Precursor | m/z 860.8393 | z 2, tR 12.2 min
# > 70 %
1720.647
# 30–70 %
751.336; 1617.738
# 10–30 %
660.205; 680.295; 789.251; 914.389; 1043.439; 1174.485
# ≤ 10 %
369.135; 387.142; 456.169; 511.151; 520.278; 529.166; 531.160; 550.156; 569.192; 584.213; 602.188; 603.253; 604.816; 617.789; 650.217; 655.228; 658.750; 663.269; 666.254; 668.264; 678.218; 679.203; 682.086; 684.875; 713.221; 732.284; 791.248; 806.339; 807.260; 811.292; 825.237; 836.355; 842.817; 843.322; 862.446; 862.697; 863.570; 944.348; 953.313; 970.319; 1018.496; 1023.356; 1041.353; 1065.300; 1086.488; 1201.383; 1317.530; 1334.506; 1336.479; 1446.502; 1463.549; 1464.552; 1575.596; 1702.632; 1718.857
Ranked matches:
1. EQEC[+57.0215]MEYAC[+57.0215]SNTAK [90%]
Molecular formula: C67H105N19O28S3
Calculated monoisotopic mass: 1719.6539 Da
Source protein: Uncharacterized protein (PDIGIT_LOCUS13086, A0A9W4XYL3)
Taxon: Periconia digitata
Precursor neutral mass: 1719.664 Da
Order not fixed by the main ion series: E1-Q2, S10-K14
Assignments: precursor at 1720.647 | y7 at 751.336 | y9 at 1043.439 | y8 at 914.389 | y6 at 680.295 | y10 at 1174.485 | b6-H2O at 789.251 | b5-H2O at 660.205 | y11 at 1334.506 | b4-H2O at 529.166 | b6 at 807.260 | y5 at 520.278 | y12 iso1 at 1464.552 | b7 at 970.319 | y12^2+ at 732.284 | b5 at 678.218 | b3 at 387.142 | int(EC[+57.0215]ME) at 550.156 | b9 at 1201.383 | b3-H2O at 369.135 | y11-H2O^2+ at 658.750 | y12 at 1463.549 | y12-NH3 at 1446.502 | b8 at 1041.353 | b8-H2O at 1023.356 | y6-NH3 at 663.269

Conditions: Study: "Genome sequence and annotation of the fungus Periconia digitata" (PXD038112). Organism: Periconia digitata. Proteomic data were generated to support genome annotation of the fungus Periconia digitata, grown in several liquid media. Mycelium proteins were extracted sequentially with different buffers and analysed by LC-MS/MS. Sample details: strain: Y3 (CNCM I-4278); material: mycelium. Digest: trypsin. Run on timsTOF Pro.